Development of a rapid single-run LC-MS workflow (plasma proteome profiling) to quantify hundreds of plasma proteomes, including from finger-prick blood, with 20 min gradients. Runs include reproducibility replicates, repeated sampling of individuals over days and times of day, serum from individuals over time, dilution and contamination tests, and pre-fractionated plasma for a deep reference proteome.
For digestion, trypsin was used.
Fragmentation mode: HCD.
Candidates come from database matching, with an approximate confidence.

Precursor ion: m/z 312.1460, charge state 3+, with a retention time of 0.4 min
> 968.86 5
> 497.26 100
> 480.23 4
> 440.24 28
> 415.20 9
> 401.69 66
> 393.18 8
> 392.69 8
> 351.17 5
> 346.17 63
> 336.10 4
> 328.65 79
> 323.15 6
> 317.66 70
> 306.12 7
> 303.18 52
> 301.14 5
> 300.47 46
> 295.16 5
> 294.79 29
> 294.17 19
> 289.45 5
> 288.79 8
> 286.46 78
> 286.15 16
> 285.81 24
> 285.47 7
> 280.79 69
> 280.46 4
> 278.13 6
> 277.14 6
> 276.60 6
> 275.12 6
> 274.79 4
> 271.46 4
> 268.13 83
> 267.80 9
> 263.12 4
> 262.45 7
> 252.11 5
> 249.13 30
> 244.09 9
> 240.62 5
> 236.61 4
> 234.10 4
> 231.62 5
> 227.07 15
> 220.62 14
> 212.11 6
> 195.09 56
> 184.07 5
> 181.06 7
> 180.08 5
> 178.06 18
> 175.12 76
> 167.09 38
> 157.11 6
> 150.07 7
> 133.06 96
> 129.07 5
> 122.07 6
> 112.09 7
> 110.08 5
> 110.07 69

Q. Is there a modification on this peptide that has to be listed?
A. No modifications to list.

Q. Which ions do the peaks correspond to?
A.
| m/z | ion |
|---|---|
| 110.07 | imm. H |
| 112.09 | imm. R-NH3 |
| 157.11 | y1-H2O |
| 167.09 | internal-GH-CO |
| 175.12 | y1 |
| 195.09 | internal-GH |
| 212.11 | y3-NH3^2 |
| 220.62 | y3^2 |
| 227.07 | b2-NH3 |
| 240.62 | y4-NH3^2 |
| 244.09 | b2 |
| 249.13 | y4^2 |
| 252.11 | internal-GHG |
| 303.18 | y2 |
| 317.66 | y5^2 |
| 323.15 | internal-QGH |
| 346.17 | y6^2 |
| 401.69 | y7-NH3^2 |
| 440.24 | y3 |
| 480.23 | y4-NH3 |
| 497.26 | y4 |

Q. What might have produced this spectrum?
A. DQGHGHQR
How sure: secure

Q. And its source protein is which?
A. Kininogen-1 (KNG1, P01042), residues 450 to 457.

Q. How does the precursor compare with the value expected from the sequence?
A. Calculation gives m/z 312.1461, hence an error of -0.4 ppm.